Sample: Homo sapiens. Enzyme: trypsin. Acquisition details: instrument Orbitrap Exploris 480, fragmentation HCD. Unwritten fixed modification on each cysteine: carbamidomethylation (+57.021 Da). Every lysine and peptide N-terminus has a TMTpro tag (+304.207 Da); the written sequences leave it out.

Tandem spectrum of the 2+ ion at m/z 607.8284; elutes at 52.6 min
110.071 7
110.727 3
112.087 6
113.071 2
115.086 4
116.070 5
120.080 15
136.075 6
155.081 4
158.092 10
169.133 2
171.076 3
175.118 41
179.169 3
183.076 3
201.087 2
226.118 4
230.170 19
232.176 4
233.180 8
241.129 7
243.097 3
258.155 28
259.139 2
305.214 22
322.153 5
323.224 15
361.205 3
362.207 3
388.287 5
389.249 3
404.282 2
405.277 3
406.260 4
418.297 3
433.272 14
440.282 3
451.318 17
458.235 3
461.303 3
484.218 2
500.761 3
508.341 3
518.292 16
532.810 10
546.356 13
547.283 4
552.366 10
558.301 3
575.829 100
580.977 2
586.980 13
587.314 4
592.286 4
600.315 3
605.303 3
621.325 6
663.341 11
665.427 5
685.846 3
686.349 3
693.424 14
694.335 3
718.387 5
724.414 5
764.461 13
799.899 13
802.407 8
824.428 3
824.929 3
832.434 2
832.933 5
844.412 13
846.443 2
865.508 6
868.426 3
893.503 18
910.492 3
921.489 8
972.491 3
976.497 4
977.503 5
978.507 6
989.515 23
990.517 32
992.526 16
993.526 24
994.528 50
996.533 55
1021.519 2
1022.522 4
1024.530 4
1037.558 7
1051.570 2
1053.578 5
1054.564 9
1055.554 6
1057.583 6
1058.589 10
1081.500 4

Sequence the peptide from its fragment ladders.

Converting the precursor at m/z 607.8284 (2+) to neutral mass gives 1213.642 Da.

b ladder, starting at 1.007 for a proton, read from the N-terminus:
b1 433.272: +432.265 = Q with the terminal +304.21
b2 546.356: +113.084 = L/I
b3 693.424: +147.068 = F
b4 764.461: +71.037 = A
b5 893.503: +129.042 = E
What remains between the final b ion and the whole peptide (MH+, less water)? 303.14 = a gap (could be M(+15.99) + R, in either order)

Sequence with mass gaps: QLFAE[gap 303.14]. Mass does not tell L from I, so L stands for either.

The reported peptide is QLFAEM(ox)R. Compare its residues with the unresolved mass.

M(ox)R weighs 303.137, for the gap of 303.14.
Peptide mass: 1213.645 Da (calculated).

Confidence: high, 98%
Assigned peaks:
- precursor-CH4SO^2+, 575.83
- y1, 175.12
- y2-CH4SO, 258.16
- whole tag, 305.21
- b5, 893.50
- imm(F), 120.08
- b3, 693.42
- b1, 433.27
- b4, 764.46
- b2, 546.36
- y1-NH3, 158.09
- imm(R-NH3), 112.09
- a5, 865.51
- y6-CH4SO, 718.39
- a3, 665.43
- y2, 322.15
- b6-H2O, 1022.52
- y5-CH4SO, 605.30
- a1, 405.28
- y4-CH4SO, 458.24